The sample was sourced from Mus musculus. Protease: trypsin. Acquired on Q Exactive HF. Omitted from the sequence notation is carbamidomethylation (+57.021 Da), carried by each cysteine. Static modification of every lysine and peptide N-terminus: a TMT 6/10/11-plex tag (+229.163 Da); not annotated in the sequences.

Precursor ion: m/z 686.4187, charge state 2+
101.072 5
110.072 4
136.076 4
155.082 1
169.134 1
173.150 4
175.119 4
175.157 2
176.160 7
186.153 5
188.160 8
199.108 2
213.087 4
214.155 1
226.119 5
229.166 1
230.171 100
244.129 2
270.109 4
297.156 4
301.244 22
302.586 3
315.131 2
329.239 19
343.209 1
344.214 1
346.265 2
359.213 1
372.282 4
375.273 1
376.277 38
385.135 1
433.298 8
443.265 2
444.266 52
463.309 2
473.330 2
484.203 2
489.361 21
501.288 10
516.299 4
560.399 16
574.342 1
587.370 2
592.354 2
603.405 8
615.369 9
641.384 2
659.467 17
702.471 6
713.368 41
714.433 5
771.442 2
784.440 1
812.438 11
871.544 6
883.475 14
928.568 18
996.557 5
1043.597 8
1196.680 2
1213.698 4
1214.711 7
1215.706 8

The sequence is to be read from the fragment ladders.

In neutral form, the 2+ precursor at m/z 686.4187 has a mass of 1370.823 Da.

y ladder as read from the C-terminus, with water plus a proton (19.018) as the base:
y1 376.277: +357.259 = K(+229.16)
y2 489.361: +113.084 = L/I
y3 560.399: +71.038 = A
y4 659.467: +99.068 = V
y6 871.544: +212.077 = maybe D + P; order not shown
y7 928.568: +57.024 = G
y8 1043.597: +115.029 = D
Step from the last y ion to MH+: 328.23 = V with the terminal +229.16

The b ions, taken from the N-terminus, build up from a proton (1.007):
b1 329.239: +328.232 = V with the terminal +229.16
b2 444.266: +115.027 = D
b3 501.288: +57.022 = G
b5 713.368: +212.080 = maybe D + P; order not shown
b6 812.438: +99.070 = V
b7 883.475: +71.037 = A
b8 996.557: +113.082 = L/I
Final b -> MH+ less water: 357.26 = K(+229.16)

What the steps support is VDG(212.080 Da)VALK; they leave the rest open. I and L are not distinguished.

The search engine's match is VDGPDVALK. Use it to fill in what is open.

212.080 Da is PD, whose residues add up to 212.080.
Calculated mass 1370.818 Da; observed 1370.823 Da.

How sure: 99%
Assigned peaks:
* 230.171 = whole tag
* 444.266 = b2
* 713.368 = b5
* 376.277 = y1
* 301.244 = a1
* 489.361 = y2
* 329.239 = b1
* 928.568 = y7
* 659.467 = y4
* 560.399 = y3
* 883.475 = b7
* 812.438 = b6
* 501.288 = b3
* 1043.597 = y8
* 871.544 = y6
* 996.557 = b8
* 213.087 = int(PD)
* 270.109 = int(DGP)
* 784.440 = a6
* 385.135 = int(DGPD)
* 155.082 = int(GP)